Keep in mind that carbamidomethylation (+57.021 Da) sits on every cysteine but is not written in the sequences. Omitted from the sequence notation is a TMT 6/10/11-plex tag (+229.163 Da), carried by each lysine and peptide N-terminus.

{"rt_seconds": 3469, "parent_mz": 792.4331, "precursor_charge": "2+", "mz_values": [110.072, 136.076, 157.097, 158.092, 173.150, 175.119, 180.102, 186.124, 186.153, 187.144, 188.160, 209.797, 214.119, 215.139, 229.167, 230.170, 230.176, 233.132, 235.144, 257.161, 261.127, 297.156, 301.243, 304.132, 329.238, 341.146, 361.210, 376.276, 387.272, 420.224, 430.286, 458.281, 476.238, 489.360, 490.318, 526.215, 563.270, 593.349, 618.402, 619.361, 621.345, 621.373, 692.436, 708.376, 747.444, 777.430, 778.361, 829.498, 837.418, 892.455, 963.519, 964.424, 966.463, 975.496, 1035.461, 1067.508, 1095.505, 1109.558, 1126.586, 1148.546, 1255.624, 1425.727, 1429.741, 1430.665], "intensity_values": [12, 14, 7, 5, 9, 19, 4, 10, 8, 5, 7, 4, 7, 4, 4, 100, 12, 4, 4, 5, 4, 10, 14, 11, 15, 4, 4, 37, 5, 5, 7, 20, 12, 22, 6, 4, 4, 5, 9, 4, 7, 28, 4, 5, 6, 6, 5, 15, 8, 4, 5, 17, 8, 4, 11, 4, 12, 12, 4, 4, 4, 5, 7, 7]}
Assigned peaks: 136.076 (Imm-Y), 230.170 (cleaved tag), 301.243 (a1), 329.238 (b1), 376.276 (y1), 430.286 (a2), 458.281 (b2), 489.360 (y2), 593.349 (a3), 618.402 (y3), 621.345 (b3), 708.376 (b4), 747.444 (y4), 837.418 (b5), 963.519 (y6), 966.463 (b6), 1067.508 (a7), 1095.505 (b7), 1109.558 (y7-NH3), 1126.586 (y7), 1255.624 (y8)
Rank 1: VEYSEEELK, probability 99%
Formula: C65[13C]8H116N12[15N]2O24; Theoretical neutral mass: 1582.8496 Da; Precursor mass error: +1.3 ppm; Backbone bonds with an ion: 8 of 8; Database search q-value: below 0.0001; Protein's organism: Homo sapiens
Likely also present: MDSTNADALYVR [z=2] - 175.119 (y1), 476.238 (b2), 563.270 (b3), 621.373 (y5), 778.361 (b5), 964.424 (b7), 1035.461 (b8), 1148.546 (b9)

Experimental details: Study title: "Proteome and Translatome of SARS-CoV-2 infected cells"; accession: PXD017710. The specimen is from Homo sapiens. Experimental condition: run type: fraction series; material: cells; fraction: 2. Peptides were produced with trypsin as the protease. MS2 spectra: HCD, acquired on Q Exactive HF.